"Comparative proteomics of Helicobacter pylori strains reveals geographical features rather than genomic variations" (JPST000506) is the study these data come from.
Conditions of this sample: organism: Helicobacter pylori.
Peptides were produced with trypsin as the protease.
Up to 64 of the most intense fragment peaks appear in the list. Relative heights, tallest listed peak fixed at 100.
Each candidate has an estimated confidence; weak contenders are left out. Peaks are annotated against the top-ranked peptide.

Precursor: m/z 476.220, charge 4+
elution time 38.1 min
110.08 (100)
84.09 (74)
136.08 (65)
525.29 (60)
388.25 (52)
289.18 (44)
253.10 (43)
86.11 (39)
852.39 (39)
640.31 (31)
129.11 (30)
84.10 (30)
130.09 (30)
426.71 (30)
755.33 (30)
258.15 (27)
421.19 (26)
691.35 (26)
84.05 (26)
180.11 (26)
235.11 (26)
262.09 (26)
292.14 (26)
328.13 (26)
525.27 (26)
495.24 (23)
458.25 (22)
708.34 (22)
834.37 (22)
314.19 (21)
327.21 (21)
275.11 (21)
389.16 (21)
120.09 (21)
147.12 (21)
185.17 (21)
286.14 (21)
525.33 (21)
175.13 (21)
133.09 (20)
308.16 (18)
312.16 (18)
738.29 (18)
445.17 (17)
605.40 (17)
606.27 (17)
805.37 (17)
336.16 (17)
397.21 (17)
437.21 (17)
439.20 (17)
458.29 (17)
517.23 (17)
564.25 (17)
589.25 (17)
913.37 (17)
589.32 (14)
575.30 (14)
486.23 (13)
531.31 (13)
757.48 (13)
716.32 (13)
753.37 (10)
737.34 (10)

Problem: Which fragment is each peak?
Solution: 388.25 [y3], 426.71 [y7^2], 439.20 [int(YQF)], 486.23 [y8-H2O^2], 495.24 [y8^2], 517.23 [b8-NH3^2], 525.29 [y4], 564.25 [int(PN(+0.98)DHV)], 589.25 [b5-NH3], 606.27 [b5], 640.31 [y5], 737.34 [y6-H2O], 738.29 [y6-NH3], 753.37 [b6], 755.33 [y6], 834.37 [y7-H2O], 852.39 [y7], 913.37 [b7]

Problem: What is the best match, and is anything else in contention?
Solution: KGEYQFC(+57.02)HPN(+0.98)DHVNR
Confidence: 0.98